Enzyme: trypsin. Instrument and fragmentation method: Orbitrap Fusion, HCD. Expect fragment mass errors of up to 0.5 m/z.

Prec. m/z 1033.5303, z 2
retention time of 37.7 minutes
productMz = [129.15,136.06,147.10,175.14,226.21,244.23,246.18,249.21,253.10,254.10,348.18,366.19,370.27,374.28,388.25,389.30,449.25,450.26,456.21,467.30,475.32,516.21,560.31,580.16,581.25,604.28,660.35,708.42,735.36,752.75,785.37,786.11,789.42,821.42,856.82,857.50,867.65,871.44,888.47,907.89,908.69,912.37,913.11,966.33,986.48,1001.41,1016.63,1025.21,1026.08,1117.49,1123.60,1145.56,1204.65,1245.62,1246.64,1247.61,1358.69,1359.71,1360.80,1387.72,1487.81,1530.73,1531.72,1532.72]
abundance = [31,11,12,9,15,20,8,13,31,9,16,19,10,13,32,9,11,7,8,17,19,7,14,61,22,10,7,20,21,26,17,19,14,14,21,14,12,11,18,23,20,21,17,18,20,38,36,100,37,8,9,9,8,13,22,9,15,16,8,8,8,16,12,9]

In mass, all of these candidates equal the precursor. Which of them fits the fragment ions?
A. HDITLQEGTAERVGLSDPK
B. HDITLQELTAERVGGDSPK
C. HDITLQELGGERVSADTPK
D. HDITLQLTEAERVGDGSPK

Candidate D: HDITLQLTEAERVGDGSPK.

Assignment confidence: very strong, 99%
Fragment assignments:
147.10,y1
244.23,y2
388.25,y4
560.31,y6
1245.62,y12
1358.69,y13
253.10,b2
366.19,b3
467.30,b4
580.16,b5
708.42,b6
821.42,b7
129.15,y1-H2O
226.21,y2-H2O
370.27,y4-H2O
348.18,b3-H2O
449.25,b4-H2O
389.30,y4 isotope
581.25,b5 isotope